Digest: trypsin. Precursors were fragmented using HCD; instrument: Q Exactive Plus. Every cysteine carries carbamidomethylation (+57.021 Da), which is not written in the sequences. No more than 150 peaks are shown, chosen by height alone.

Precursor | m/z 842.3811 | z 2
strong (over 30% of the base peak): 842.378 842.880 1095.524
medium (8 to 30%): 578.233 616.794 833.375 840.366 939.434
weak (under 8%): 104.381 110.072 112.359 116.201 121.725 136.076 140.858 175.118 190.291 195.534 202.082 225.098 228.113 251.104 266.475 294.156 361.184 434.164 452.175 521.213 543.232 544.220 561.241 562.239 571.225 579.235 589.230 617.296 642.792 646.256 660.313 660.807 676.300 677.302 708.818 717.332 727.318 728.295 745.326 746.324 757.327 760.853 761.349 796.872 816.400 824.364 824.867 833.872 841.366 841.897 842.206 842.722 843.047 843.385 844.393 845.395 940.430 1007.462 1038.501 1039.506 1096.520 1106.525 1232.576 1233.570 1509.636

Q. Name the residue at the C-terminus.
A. Arginine, symbol R.

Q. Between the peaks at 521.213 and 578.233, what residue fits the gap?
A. It works out to 57.020, which fits glycine (G) (residue mass 57.021).

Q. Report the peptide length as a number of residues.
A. 15 residues.

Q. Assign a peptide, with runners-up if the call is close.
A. {"YSNSHGVVYVGCGER": "99%"}

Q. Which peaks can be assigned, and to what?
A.
175.118 y1 +R
361.184 y3 +GE
521.213 y4 +C
578.233 y5 +G
677.302 y6 +V
840.366 y7 +Y
939.434 y8 +V
1038.501 y9 +V
1095.524 y10 +G
1232.576 y11 +H
616.794 y11²⁺
660.313 y12²⁺ +S
717.332 y13²⁺ +N
760.853 y14²⁺ +S
251.104 b2 +YS
452.175 b4 +NS
589.230 b5 +H
646.256 b6 +G
745.326 b7 +V
844.393 b8 +V
1007.462 b9 +Y
1106.525 b10 +V
1509.636 b14
708.818 y13-NH3²⁺
434.164 b4-H2O
571.225 b5-H2O
727.318 b7-H2O
728.295 b7-NH3
561.241 a5
816.400 a8
833.375 prec-H2O²⁺
842.378 prec²⁺
202.082 internal-SN
225.098 internal-SH
294.156 internal-HGV
110.072 imm(H)
136.076 imm(Y)
579.235 y5 13C
617.296 y11²⁺ 13C
746.324 b7 13C
761.349 y14²⁺ 13C
833.872 prec-H2O²⁺ 13C
841.366 y7 13C
842.880 prec²⁺ 13C
843.385 prec²⁺ 13C2
845.395 b8 13C
940.430 y8 13C
1039.506 y9 13C
1096.520 y10 13C
1233.570 y11 13C

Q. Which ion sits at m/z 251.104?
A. The peak at m/z 251.104 comes from b2, that is, the first 2 residues (YS), charge 1+.

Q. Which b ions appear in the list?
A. b2, b4, b5, b6, b7, b8, b9, b10 and b14.

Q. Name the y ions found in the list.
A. y1, y3, y4, y5, y6, y7, y8, y9, y10, y11, y12, y13 and y14.